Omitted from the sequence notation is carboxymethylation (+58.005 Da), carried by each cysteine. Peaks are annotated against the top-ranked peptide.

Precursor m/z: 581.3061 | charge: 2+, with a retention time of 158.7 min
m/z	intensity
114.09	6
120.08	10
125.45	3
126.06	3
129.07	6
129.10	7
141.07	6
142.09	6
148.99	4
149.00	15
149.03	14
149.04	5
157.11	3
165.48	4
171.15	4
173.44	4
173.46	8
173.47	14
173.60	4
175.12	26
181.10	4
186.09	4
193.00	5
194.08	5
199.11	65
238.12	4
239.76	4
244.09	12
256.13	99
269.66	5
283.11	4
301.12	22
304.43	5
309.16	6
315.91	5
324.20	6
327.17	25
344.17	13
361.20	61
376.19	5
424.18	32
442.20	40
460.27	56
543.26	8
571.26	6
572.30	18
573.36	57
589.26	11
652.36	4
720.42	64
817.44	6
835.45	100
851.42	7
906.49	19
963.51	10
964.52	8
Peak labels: {"a1": 114.09, "imm(F)": 120.08, "int GA": 129.07, "b1": 142.09, "y1-H2O": 157.11, "y1": 175.12, "b2-H2O": 181.10, "int GGA": 186.09, "b2": 199.11, "b3-H2O": 238.12, "int GAD": 244.09, "b3": 256.13, "int GGAD": 301.12, "b4-H2O": 309.16, "b4": 327.17, "y2-NH3": 344.17, "y2": 361.20, "int DFL": 376.19, "b5-H2O": 424.18, "b5": 442.20, "y3": 460.27, "b6-H2O": 571.26, "precursor-H2O++": 572.30, "y4": 573.36, "b6": 589.26, "y5": 720.42, "y6-H2O": 817.44, "y6": 835.45, "y7": 906.49, "y8": 963.51}
Suggested sequence: (+27.99)-IGGADFLVWR - 90%
PTMs: formylation on the N-terminus
Elemental formula: C55H80N14O14
Share of listed intensity explained: 83%
Cleavages seen: 9 of 9
Order not fixed by the main ion series: none

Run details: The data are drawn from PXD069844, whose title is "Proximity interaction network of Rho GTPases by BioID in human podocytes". Material from Homo sapiens was analysed. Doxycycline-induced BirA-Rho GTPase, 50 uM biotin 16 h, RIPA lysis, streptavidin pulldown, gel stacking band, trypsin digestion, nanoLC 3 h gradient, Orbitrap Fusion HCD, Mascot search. Sample conditions: material: immortalized podocytes, streptavidin pulldown; treatment: BioID bait Cdc42; genotype: wild type. The enzyme used for digestion was trypsin. Acquisition instrument: Orbitrap Fusion.